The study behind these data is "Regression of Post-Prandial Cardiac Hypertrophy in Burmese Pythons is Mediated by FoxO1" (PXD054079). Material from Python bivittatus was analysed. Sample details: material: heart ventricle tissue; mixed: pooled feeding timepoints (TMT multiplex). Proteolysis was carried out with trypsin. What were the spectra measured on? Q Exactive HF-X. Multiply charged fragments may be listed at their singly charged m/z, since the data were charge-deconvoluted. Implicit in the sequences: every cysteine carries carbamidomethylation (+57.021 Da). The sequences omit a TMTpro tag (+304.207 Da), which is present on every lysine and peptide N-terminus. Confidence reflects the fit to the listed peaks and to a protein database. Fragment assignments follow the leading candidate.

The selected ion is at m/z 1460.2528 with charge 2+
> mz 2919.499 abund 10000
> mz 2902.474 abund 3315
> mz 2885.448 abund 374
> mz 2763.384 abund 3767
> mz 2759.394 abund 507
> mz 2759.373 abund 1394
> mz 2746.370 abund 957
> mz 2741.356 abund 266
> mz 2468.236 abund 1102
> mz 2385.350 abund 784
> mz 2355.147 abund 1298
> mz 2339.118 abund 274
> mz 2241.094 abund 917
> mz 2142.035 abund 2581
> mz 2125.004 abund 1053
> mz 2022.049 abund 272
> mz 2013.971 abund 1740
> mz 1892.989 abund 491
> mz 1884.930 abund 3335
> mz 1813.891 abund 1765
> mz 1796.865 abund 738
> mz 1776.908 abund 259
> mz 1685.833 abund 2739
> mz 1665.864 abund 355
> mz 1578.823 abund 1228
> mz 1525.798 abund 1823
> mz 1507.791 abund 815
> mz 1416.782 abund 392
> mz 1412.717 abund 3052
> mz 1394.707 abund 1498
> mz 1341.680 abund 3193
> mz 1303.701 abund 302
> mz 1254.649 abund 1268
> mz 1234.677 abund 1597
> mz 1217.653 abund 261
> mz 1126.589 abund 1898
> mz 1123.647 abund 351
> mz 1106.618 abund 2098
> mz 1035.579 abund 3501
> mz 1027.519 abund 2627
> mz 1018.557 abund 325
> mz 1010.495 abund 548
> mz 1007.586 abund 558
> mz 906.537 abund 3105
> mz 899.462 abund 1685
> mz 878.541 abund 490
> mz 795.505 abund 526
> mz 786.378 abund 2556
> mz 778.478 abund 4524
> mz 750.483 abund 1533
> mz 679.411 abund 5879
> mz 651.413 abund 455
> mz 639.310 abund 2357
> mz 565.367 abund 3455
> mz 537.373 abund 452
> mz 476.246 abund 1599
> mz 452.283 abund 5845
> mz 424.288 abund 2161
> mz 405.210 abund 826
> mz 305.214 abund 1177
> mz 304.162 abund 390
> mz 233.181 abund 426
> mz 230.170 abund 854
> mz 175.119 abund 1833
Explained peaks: 175.119: y1 +R | 304.162: y2 +E | 405.210: y3 +T | 476.246: y4 +A | 639.310: y5 +Y | 786.378: y6 +F | 899.462: y7 +L | 1027.519: y8 +Q | 1126.589: y9 +V | 1254.649: y10 +Q | 1341.680: y11 +S | 1412.717: y12 +A | 1525.798: y13 +L | 1685.833: y14 +C | 1813.891: y15 +Q | 1884.930: y16 +A | 2013.971: y17 +E | 2142.035: y18 +Q | 2241.094: y19 +V | 2355.147: y20 +N | 2468.236: y21 +L | 452.283: b1 +F | 565.367: b2 +L | 679.411: b3 +N | 778.478: b4 +V | 906.537: b5 +Q | 1035.579: b6 +E | 1106.618: b7 +A | 1234.677: b8 +Q | 1394.707: b9 +C | 1507.791: b10 +L | 1578.823: b11 +A | 1665.864: b12 +S | 1892.989: b14 +QV | 1010.495: y8-NH3 | 1796.865: y15-NH3 | 2125.004: y18-NH3 | 1018.557: b6-NH3 | 1217.653: b8-NH3 | 1776.908: b13-NH3 | 424.288: a1 | 537.373: a2 | 651.413: a3 | 750.483: a4 | 878.541: a5 | 1007.586: a6 | 2919.499: p | 305.214: cleaved tag
Matches:
1. FLNVQEAQCLASQVQLFYATER: firm, 99%
Formula: C124[13C]7H204N32[15N]2O39S | Monoisotopic mass: 2918.4921 Da | Precursor error: -0.4 ppm | Share of listed intensity explained: 87% | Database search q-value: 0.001 | From protein: ATP synthase mitochondrial F1 complex assembly factor 1 (ATPAF1, A0A9F2R4A2) | Protein positions: 307-328 | Observed mass: 2918.491 Da | Order taken from the database: none